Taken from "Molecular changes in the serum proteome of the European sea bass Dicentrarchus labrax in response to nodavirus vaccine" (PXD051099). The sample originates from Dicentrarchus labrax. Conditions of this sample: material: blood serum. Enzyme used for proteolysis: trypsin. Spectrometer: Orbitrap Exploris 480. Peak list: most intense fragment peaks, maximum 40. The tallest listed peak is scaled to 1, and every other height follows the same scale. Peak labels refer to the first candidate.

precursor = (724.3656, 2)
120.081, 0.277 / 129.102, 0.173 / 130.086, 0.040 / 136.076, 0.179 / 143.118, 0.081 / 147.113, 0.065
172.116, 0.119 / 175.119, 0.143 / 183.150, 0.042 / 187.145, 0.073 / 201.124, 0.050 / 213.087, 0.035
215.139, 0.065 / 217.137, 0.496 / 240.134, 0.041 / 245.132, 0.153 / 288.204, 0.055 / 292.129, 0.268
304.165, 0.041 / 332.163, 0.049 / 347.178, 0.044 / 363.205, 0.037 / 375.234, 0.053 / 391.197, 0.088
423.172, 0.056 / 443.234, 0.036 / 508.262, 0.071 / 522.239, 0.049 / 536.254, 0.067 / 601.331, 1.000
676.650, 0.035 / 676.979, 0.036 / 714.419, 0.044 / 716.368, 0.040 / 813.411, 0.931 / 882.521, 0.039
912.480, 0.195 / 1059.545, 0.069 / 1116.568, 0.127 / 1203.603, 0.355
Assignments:
175.12	y1
288.20	y2
375.23	y3
601.33	y5
813.41	y7
912.48	y8
1059.55	y9
1116.57	y10
1203.60	y11
245.13	b2
332.16	b3
536.25	b5
217.14	a2
508.26	a5
201.12	internal-LS
213.09	internal-PD
292.13	internal-SGF
304.17	internal-GFV
391.20	internal-SGFV
120.08	immonium F
Putative IDs:
- MLSGFVPDPESLR 99%
Mods: none
Molecular formula: C64H102N16O20S
Calculated mass: 1446.7177 Da
Mass error: -0.7 ppm
Intensity explained: 78%
Cleavages seen: 9 of 12
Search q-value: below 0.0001
Precursor neutral mass: 1446.717 Da